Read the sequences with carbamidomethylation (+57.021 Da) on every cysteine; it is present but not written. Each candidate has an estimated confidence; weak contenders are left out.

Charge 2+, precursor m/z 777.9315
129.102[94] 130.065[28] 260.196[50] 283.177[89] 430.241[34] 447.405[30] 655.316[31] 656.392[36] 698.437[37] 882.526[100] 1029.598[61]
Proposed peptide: ENPGKFPSPLLDIK
P(correct): 90%
Calculated mass: 1553.8453 Da
Precursor mass error: +2.0 ppm
Matched intensity: 90%
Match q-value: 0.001
From protein: Fatty acid synthase subunit alpha (ASPBRDRAFT_205359, A0A1L9UUG5)
Location: 1406-1419
Taxon: Aspergillus brasiliensis
Precursor neutral mass: 1553.848 Da
Explained peaks: 129.102 -> y1-H2O, 260.196 -> y2, 283.177 -> internal PGK, 430.241 -> internal PGKF, 655.316 -> b6-H2O, 656.392 -> y12 2+, 698.437 -> y6, 882.526 -> y8, 1029.598 -> y9

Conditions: Origin (species): Aspergillus brasiliensis CBS 101740. Proteins briefly migrated in SDS-PAGE, excised as a single band, cysteines alkylated, trypsin digested; label-free LC-MS/MS on a Q Exactive HF. Recorded for this sample: strain: CBS 101740; material: conidia; treatment: untreated control; dose: 0 J/cm2. Digested with trypsin. What were the spectra measured on? Q Exactive HF.